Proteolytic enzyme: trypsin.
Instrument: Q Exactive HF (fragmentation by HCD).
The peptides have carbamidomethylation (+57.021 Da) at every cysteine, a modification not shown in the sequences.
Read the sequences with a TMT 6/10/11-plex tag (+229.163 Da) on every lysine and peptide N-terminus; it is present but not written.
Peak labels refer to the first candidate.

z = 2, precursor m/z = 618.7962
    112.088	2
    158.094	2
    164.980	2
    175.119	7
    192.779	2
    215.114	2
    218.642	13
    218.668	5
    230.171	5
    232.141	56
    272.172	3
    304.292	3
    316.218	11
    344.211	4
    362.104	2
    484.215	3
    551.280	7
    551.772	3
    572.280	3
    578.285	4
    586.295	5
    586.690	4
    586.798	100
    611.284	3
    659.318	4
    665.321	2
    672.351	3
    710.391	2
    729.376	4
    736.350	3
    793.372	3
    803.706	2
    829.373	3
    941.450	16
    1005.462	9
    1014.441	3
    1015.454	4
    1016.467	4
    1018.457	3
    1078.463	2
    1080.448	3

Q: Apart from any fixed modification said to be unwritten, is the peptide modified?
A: Yes. Reportable: oxidation on M2.

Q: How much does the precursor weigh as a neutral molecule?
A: Neutral mass = 2 × (m/z − 1.00728) = 1235.578 Da.

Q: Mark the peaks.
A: 175.119 is y1 +R, 232.141 is y2 +G, 572.280 is y6, 659.318 is y7 +S, 344.211 is b1 +N, 578.285 is b3 +M(ox)S, 665.321 is b4 +S, 736.350 is b5 +A, 793.372 is b6 +G, 1005.462 is b8 +PD, 158.094 is y1-NH3, 215.114 is y2-NH3, 484.215 is y5-NH3, 672.351 is b5-CH4SO, 729.376 is b6-CH4SO, 941.450 is b8-CH4SO, 316.218 is a1, 586.798 is parent-CH4SO^2, 112.088 is imm. R-NH3, 230.171 is cleaved tag

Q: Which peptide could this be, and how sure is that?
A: {"NM(ox)SSAGPDGR": "99%"}

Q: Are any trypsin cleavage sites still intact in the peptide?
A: None were missed.

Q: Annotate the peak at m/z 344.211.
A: The ion observed at m/z 344.211 is b1. It represents the first residue (N), charge 1+.